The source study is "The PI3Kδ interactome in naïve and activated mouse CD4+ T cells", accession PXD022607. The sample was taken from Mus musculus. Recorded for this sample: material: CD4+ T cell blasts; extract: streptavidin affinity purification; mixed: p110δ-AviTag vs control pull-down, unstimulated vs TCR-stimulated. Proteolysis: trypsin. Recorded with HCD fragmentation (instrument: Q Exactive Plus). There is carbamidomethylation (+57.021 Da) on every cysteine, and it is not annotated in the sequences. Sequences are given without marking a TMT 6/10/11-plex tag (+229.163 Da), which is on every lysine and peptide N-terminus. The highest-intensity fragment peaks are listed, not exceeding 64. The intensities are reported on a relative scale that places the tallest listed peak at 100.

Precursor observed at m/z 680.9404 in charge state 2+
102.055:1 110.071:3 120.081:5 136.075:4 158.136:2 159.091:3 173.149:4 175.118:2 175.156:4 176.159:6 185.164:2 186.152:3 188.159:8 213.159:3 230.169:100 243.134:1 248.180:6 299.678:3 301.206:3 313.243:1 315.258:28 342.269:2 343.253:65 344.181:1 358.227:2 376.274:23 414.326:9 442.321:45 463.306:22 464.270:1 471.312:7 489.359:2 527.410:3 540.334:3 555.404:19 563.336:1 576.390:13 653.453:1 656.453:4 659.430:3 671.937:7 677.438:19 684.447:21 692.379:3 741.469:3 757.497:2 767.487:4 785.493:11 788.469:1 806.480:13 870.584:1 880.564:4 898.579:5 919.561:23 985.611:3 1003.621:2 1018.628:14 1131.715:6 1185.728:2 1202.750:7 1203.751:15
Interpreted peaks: 102.055: imm(E) | 185.164: int. VL-28 | 213.159: int. VL | 230.169: tag ion | 243.134: int. LE | 315.258: a1 | 343.253: b1 | 344.181: int. LET | 376.274: y1 | 414.326: a2 | 442.321: b2 | 463.306: y2 | 527.410: a3 | 555.404: b3 | 576.390: y3 | 656.453: a4 | 659.430: y4-18 | 671.937: prec-18^2 | 677.438: y4 | 684.447: b4 | 757.497: a5 | 767.487: b5-18 | 785.493: b5 | 788.469: y5-18 | 806.480: y5 | 870.584: a6 | 880.564: b6-18 | 898.579: b6 | 919.561: y6 | 985.611: b7 | 1018.628: y7
Hits:
- LVLETLSK: almost certain
Modified residues: only the fixed ones
Theoretical neutral mass: 1359.8743 Da
Precursor mass error: -5.9 ppm
Intensity explained: 81%
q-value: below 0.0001
From protein: AT-rich interactive domain-containing protein 1A (Arid1a, A2BH40)
Organism: Mus musculus
Precursor neutral mass: 1359.866 Da
Stretches of unproven order: none